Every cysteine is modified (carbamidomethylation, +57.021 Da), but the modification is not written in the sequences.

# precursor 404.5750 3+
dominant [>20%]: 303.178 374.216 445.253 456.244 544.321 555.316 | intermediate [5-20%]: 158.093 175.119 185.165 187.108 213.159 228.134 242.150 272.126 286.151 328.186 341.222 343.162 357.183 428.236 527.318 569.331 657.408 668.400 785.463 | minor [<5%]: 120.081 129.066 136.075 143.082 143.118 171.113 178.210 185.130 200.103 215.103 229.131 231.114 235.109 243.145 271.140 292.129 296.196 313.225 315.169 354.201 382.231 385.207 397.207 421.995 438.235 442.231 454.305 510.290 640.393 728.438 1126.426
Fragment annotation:
- 175.119: y1
- 303.178: y3
- 374.216: y4
- 445.253: y5
- 544.321: y6
- 657.408: y7
- 728.438: y8
- 785.463: y9
- 213.159: b2
- 328.186: b3
- 555.316: b6
- 668.400: b7
- 158.093: y1-NH3
- 229.131: y2-NH3
- 286.151: y3-NH3
- 185.165: a2
- 527.318: a6
- 129.066: internal GA
- 143.082: internal AA
- 143.118: internal VA-CO
- 171.113: internal VA
- 185.130: internal AL
- 187.108: internal VD-CO
- 200.103: internal AAG
- 215.103: internal VD
- 228.134: internal VGA
- 242.150: internal GAL
- 271.140: internal AAGA
- 272.126: internal DVG
- 343.162: internal DVGA
First choice: LVDVGALVAAGAR (confidence 99%)
Intensity explained: 80%
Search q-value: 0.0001
From protein: Cell division cycle and apoptosis regulator protein 1-like (LOC113500549, A0A7E5W9M1)
Position in protein: 964-976
Protein's organism: Trichoplusia ni
Stretches of unproven order: L1-V2, G11-A12

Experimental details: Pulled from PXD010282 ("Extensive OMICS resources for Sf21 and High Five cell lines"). The study's record names Spodoptera frugiperda and Trichoplusia ni. Recorded for this sample: strain: High Five; material: cells; extract: tryptic peptides, high pH reversed-phase prefractionated; method: MaxQuant Andromeda peak list, HCD FTMS. Proteolysis: trypsin. Charge deconvolution was applied to those fragments whose charge was readable.